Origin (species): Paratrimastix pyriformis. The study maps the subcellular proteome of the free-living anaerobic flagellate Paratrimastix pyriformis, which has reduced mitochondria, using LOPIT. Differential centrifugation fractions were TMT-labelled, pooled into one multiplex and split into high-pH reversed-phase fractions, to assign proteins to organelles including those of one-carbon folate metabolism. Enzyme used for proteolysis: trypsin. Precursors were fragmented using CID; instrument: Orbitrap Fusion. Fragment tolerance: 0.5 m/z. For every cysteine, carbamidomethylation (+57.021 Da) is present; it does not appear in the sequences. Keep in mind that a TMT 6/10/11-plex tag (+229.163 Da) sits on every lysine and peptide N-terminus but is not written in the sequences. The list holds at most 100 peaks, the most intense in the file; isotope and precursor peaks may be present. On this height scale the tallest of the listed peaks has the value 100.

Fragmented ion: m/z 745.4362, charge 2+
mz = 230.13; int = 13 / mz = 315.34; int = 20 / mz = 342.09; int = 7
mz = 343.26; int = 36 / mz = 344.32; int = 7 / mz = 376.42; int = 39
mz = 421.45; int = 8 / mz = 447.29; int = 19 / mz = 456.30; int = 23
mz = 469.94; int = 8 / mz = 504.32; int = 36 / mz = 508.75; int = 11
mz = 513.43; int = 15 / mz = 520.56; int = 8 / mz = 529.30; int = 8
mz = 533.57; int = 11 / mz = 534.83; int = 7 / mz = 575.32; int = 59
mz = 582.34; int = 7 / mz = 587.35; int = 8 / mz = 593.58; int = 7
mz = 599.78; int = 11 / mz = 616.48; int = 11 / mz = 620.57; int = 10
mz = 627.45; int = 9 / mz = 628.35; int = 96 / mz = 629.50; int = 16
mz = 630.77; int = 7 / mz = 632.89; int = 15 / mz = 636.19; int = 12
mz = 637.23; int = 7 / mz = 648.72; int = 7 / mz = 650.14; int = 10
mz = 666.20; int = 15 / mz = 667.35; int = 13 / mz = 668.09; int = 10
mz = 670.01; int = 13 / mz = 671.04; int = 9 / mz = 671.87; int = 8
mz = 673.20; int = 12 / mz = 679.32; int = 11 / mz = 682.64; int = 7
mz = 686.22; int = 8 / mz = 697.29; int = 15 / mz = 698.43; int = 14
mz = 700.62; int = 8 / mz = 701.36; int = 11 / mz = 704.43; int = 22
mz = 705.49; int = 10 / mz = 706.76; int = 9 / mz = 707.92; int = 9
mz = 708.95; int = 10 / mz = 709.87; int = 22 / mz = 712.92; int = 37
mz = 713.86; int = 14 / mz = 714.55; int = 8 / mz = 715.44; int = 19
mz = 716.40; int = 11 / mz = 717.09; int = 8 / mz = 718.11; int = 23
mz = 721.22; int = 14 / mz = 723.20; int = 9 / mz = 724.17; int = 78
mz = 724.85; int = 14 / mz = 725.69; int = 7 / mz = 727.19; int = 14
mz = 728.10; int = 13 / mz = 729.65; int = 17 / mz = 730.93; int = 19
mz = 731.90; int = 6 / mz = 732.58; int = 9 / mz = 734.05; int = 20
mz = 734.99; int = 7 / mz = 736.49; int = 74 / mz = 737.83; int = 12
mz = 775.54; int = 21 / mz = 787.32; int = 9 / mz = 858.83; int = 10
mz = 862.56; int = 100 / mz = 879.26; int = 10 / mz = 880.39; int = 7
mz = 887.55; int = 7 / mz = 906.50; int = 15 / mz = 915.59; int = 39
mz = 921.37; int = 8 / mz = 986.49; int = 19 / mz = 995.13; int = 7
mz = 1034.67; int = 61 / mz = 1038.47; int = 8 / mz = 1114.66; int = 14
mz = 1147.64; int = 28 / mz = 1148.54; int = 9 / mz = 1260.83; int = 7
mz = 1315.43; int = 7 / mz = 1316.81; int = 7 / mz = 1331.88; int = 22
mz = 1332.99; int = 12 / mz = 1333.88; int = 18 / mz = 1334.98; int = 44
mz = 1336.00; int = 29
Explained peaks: 315.34 a1, 343.26 b1, 376.42 y1, 447.29 y2, 456.30 b2, 504.32 y3, 513.43 b3, 575.32 y4, 628.35 b4, 629.50 b4 13C, 704.43 y5, 705.49 y5 13C, 715.44 b5, 716.40 b5 13C, 736.49 p-H2O 2+, 775.54 y6, 862.56 y7, 887.55 a7, 915.59 b7, 986.49 b8, 1034.67 y9, 1114.66 b10, 1147.64 y10, 1148.54 y10 13C
Candidate sequences:
  LLGDSAEAGAK - high, 99%
Modifications: only the fixed ones
Molecular formula: C59[13C]8H114N14[15N]2O21
Theoretical neutral mass: 1488.8554 Da
Cleavages seen: 10 of 10
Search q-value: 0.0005
Protein match: Tyrocidine synthase 3 (PAPYR_10836, A0ABQ8UAR8)
Location: 828-838